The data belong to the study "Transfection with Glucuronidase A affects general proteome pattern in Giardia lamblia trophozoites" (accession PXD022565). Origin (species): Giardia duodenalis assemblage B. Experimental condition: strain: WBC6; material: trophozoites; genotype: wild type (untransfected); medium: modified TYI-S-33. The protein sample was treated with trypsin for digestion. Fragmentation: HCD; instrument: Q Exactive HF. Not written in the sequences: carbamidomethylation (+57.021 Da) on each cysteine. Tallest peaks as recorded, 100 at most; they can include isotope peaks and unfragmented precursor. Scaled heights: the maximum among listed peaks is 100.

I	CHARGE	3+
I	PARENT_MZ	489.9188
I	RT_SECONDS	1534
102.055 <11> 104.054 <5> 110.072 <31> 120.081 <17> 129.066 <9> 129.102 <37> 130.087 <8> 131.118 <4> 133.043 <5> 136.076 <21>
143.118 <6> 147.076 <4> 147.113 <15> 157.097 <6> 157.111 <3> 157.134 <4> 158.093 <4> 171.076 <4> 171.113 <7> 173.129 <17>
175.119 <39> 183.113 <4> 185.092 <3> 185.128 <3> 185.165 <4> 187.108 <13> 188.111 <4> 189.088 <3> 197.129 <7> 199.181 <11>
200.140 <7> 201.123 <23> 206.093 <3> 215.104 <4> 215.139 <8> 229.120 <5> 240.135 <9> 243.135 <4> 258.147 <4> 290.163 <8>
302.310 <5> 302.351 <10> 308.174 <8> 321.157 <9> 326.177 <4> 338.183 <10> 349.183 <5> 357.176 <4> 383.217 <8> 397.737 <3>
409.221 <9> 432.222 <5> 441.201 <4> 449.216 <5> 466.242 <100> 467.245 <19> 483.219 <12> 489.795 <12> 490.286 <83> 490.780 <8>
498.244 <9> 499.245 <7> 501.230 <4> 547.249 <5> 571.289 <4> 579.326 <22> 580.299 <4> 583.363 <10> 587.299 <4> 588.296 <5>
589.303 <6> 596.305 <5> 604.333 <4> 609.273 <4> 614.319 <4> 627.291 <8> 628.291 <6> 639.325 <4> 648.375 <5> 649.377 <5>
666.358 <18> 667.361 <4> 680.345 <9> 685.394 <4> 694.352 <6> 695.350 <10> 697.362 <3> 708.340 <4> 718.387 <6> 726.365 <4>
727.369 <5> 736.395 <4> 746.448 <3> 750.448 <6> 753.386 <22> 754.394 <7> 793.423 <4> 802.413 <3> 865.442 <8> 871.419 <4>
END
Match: EKQDLTSSIGAYR 99%
PTMs: none | Chemical formula: C62H102N18O23 | Bond coverage: 10 of 12 | Species: Giardia duodenalis | Order not shown by the fragments: E1-K2, Q3-D4
Peak labels:
175.119,y1
338.183,y2
409.221,y3
466.242,y4
579.326,y5
290.163,y5(2+)
666.358,y6
753.386,y7
258.147,b2
501.230,b4
614.319,b5
157.111,y1-18
158.093,y1-17
321.157,y2-17
449.216,y4-17
240.135,b2-18
185.092,b3-17(2+)
483.219,b4-18
596.305,b5-18
349.183,b6-18(2+)
871.419,b8-18
102.055,a1
357.176,int. QDL
136.076,Y immonium
467.245,y4 iso1
667.361,y6 iso1
754.394,y7 iso1